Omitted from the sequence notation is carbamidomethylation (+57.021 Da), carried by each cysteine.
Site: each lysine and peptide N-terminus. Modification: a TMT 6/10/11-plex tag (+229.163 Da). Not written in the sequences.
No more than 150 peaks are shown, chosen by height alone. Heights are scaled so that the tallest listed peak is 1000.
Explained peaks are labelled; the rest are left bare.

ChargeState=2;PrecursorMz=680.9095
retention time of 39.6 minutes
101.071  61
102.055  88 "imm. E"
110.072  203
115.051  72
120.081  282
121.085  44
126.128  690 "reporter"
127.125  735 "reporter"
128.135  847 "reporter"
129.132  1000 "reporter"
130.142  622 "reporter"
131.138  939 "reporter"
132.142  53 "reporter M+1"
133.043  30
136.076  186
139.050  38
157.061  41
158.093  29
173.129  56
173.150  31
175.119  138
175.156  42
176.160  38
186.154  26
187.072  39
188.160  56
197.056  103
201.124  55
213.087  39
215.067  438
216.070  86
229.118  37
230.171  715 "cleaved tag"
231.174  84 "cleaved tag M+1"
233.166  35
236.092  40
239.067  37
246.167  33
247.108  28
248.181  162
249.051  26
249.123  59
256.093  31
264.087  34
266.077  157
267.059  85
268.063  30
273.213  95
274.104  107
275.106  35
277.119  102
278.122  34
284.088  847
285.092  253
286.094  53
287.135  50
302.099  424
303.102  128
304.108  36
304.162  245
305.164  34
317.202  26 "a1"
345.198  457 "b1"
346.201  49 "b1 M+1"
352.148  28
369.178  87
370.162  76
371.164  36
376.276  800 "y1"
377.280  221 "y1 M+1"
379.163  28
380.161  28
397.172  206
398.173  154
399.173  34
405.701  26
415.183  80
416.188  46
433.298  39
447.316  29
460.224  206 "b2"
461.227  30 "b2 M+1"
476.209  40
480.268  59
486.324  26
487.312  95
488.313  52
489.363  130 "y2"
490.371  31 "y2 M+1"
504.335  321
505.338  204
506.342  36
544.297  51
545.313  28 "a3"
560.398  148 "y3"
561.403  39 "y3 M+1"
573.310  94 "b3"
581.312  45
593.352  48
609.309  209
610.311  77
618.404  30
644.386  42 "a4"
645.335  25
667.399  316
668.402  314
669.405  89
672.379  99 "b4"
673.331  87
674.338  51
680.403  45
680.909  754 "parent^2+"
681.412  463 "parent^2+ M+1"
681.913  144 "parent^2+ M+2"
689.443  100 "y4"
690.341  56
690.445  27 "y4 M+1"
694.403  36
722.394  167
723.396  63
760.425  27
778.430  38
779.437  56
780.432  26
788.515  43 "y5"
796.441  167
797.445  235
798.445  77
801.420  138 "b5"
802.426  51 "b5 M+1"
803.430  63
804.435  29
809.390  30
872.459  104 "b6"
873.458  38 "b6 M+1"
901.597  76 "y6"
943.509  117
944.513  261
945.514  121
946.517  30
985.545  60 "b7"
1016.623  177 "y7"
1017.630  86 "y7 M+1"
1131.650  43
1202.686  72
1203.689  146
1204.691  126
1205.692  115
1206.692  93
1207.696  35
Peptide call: N(+0.98)DLVEALK, probability 0.99
Calculated monoisotopic mass: 1359.8015 Da
Precursor mass error: +2.1 ppm
Share of listed intensity explained: 49%
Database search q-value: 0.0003
Source protein: F-actin-capping protein subunit beta (CAPZB, P47756)
Location: 260-267
Organism: Homo sapiens
Measured neutral mass: 1359.804 Da
Residues the ladder does not order: none

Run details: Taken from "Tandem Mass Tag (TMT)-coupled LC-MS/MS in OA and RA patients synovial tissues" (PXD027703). Sample source (organism): Homo sapiens. Recorded for this sample: run type: fraction series; material: synovial tissue; mixed groups: rheumatoid arthritis pools and osteoarthritis pools; extract: high pH reversed-phase peptide fraction. Protease: trypsin. Instrument: Q Exactive (fragmentation by HCD).